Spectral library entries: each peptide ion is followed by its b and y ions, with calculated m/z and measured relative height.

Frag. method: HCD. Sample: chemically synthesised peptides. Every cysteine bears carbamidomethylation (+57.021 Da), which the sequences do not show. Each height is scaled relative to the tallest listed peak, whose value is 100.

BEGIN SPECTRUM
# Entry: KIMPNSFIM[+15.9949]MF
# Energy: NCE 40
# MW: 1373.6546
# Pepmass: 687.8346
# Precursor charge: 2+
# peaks
166.086   100 = y1
242.186   13 = b2
297.127   46 = y2
336.181   7 = b6²⁺
373.227   48 = b3
444.162   15 = y3
584.323   11 = b5
671.354   45 = b6
818.423   81 = b7
931.507   52 = b8
1078.542   7 = b9
END SPECTRUM

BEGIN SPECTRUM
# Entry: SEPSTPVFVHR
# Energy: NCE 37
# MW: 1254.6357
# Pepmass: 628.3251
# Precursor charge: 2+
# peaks
175.119   17 = y1
217.082   11 = b2
312.178   8 = y2
314.135   1 = b3
377.722   14 = y6²⁺
411.246   6 = y3
428.245   4 = y7²⁺
520.288   4 = y9²⁺
558.315   24 = y4
657.383   12 = y5
754.436   100 = y6
855.484   16 = y7
942.516   30 = y8
1039.568   30 = y9
END SPECTRUM

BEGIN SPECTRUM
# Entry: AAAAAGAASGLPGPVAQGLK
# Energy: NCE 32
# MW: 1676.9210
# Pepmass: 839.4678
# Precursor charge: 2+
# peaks
143.081   8 = b2
147.113   3 = y1
214.119   27 = b3
260.197   1 = y2
285.156   27 = b4
317.218   6 = y3
356.193   9 = b5
413.214   28 = b6
445.277   9 = y4
484.251   24 = b7
516.314   15 = y5
555.289   8 = b8
615.382   1 = y6
642.321   2 = b9
699.342   3 = b10
712.435   8 = y7
769.457   6 = y8
812.426   3 = b11
866.509   100 = y9
979.594   6 = y10
1036.615   13 = y11
1063.553   1 = b14
1123.647   19 = y12
1194.684   16 = y13
1265.721   5 = y14
1322.743   13 = y15
1393.780   4 = y16
1464.817   1 = y17
END SPECTRUM

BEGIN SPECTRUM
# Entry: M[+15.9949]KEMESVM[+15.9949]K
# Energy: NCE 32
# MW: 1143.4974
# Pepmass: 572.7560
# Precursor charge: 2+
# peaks
147.113   60 = y1
276.138   70 = b2
294.148   64 = y2
405.180   15 = b3
480.249   18 = y4
740.332   55 = y6
851.364   55 = b7
869.374   100 = y7
END SPECTRUM

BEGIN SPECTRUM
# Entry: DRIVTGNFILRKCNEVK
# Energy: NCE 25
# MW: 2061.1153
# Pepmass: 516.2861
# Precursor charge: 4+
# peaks
147.113   12 = y1
246.181   17 = y2
293.171   11 = b5²⁺
378.704   7 = b7²⁺
385.219   25 = b3
387.225   9 = y9³⁺
436.248   22 = y10³⁺
452.238   14 = b8²⁺
467.250   7 = y7²⁺
474.262   12 = y11³⁺
484.288   43 = b4
493.270   20 = y12³⁺
523.792   91 = y8²⁺
525.293   5 = b13³⁺
526.952   14 = y13³⁺
580.334   100 = y9²⁺
585.336   19 = b5
606.321   22 = b15³⁺
639.344   4 = b16³⁺
642.357   26 = b6
643.372   8 = b11²⁺
653.869   65 = y10²⁺
710.890   23 = y11²⁺
739.401   30 = y12²⁺
756.400   36 = b7
789.925   20 = y13²⁺
903.468   12 = b8
933.493   4 = y7
END SPECTRUM

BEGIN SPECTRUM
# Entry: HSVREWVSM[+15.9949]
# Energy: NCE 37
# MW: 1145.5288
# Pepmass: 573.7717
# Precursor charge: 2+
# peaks
166.053   100 = y1
225.098   51 = b2
253.085   95 = y2
305.159   29 = b5²⁺
324.167   3 = b3
352.154   4 = y3
398.198   79 = b6²⁺
447.733   33 = b7²⁺
480.268   13 = b4
491.249   20 = b8²⁺
609.310   40 = b5
795.390   85 = b6
823.377   6 = y6
894.458   48 = b7
922.445   20 = y7
981.490   12 = b8
1009.477   45 = y8
END SPECTRUM

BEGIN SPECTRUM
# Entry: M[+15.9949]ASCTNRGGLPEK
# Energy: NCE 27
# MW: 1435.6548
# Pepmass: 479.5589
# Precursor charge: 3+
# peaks
147.113   20 = y1
187.108   1 = y3²⁺
219.080   17 = b2
306.112   3 = b3
373.208   17 = y3
378.722   3 = y7²⁺
435.743   13 = y8²⁺
486.267   21 = y9²⁺
532.734   2 = b10²⁺
566.282   26 = y10²⁺
600.335   5 = y6
609.798   100 = y11²⁺
645.317   52 = y12²⁺
1064.461   3 = b10
END SPECTRUM

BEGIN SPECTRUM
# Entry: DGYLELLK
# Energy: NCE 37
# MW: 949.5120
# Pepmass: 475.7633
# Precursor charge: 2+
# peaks
147.113   68 = y1
173.056   22 = b2
260.197   77 = y2
308.207   2 = y5²⁺
336.119   18 = b3
373.281   50 = y3
389.739   1 = y6²⁺
449.203   2 = b4
502.324   61 = y4
578.246   1 = b5
615.408   100 = y5
778.471   11 = y6
835.492   4 = y7
END SPECTRUM

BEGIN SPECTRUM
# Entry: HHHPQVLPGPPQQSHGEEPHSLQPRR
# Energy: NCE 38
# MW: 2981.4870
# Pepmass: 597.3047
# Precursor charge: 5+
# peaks
175.119   18 = y1
275.125   23 = b2
319.151   100 = b5²⁺
368.686   47 = b6²⁺
378.727   3 = y6²⁺
412.184   30 = b3
425.228   8 = b7²⁺
495.783   24 = y8²⁺
502.265   8 = b9²⁺
560.305   4 = y9²⁺
628.314   27 = y16³⁺
637.295   8 = b5
653.337   16 = y11²⁺
660.665   60 = y17³⁺
679.672   10 = y18³⁺
712.023   16 = y19³⁺
721.866   12 = y12²⁺
736.364   12 = b6
756.448   4 = y6
765.382   21 = y13²⁺
829.411   17 = y14²⁺
849.448   7 = b7
893.441   9 = y15²⁺
941.967   56 = y16²⁺
990.493   8 = y17²⁺
1019.004   10 = y18²⁺
1067.531   5 = y19²⁺
END SPECTRUM

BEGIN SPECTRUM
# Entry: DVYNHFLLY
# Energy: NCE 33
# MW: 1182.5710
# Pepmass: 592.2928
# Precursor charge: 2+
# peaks
182.081   100 = y1
215.103   14 = b2
295.165   34 = y2
388.672   2 = b6²⁺
492.209   4 = b4
629.268   40 = b5
692.377   4 = y5
776.336   90 = b6
806.420   1 = y6
889.420   90 = b7
969.483   7 = y7
1002.504   22 = b8
END SPECTRUM

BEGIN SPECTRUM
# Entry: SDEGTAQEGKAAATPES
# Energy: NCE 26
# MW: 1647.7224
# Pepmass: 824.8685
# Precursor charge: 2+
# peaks
203.066   2 = b2
235.092   3 = y2
332.109   4 = b3
332.145   100 = y3
389.130   2 = b4
433.193   17 = y4
490.178   3 = b5
561.215   4 = b6
575.267   2 = y6
608.776   2 = b13²⁺
659.299   6 = b14²⁺
659.318   6 = y14²⁺
689.274   3 = b7
723.839   3 = y15²⁺
772.347   7 = b16²⁺
774.399   2 = y8
818.316   5 = b8
831.421   7 = y9
960.463   7 = y10
1074.470   4 = b11
1088.522   7 = y11
1145.507   7 = b12
1159.559   6 = y12
1216.544   14 = b13
1317.592   43 = b14
END SPECTRUM

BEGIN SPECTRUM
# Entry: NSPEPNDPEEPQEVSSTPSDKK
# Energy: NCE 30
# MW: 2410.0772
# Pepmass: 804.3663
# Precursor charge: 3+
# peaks
147.113   3 = y1
202.082   24 = b2
275.208   19 = y2
299.135   7 = b3
390.235   3 = y3
425.219   7 = y8²⁺
428.178   6 = b4
474.753   5 = y9²⁺
477.267   2 = y4
574.320   34 = y5
651.830   49 = y12²⁺
675.367   8 = y6
716.352   3 = y13²⁺
754.300   4 = b7
762.399   15 = y7
829.399   53 = y15²⁺
849.431   55 = y8
886.913   10 = y16²⁺
943.934   5 = y17²⁺
948.500   24 = y9
992.461   100 = y18²⁺
1056.982   4 = y19²⁺
1077.542   15 = y10
1105.508   28 = y20²⁺
1109.438   4 = b10
1205.601   3 = y11
1302.654   29 = y12
1431.696   4 = y13
1657.792   8 = y15
END SPECTRUM

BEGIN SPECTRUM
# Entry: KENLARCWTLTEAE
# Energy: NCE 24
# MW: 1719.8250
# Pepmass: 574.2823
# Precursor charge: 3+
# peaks
148.060   63 = y1
219.098   34 = y2
348.140   3 = y3
449.188   2 = y4
485.272   1 = b4
529.764   2 = b8²⁺
562.272   3 = y5
580.287   10 = b9²⁺
636.830   24 = b10²⁺
687.353   26 = b11²⁺
751.875   100 = b12²⁺
787.393   75 = b13²⁺
END SPECTRUM

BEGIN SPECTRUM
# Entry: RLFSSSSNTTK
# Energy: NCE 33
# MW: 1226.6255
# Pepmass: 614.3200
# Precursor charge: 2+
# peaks
147.113   67 = y1
248.160   65 = y2
270.192   7 = b2
349.208   25 = y3
417.261   16 = b3
463.251   5 = y4
490.743   21 = b9²⁺
504.293   14 = b4
550.283   4 = y5
591.325   24 = b5
637.315   4 = y6
678.357   39 = b6
724.347   3 = y7
765.389   62 = b7
811.379   2 = y8
879.432   100 = b8
958.448   5 = y9
980.480   44 = b9
1071.532   6 = y10
1081.527   31 = b10
END SPECTRUM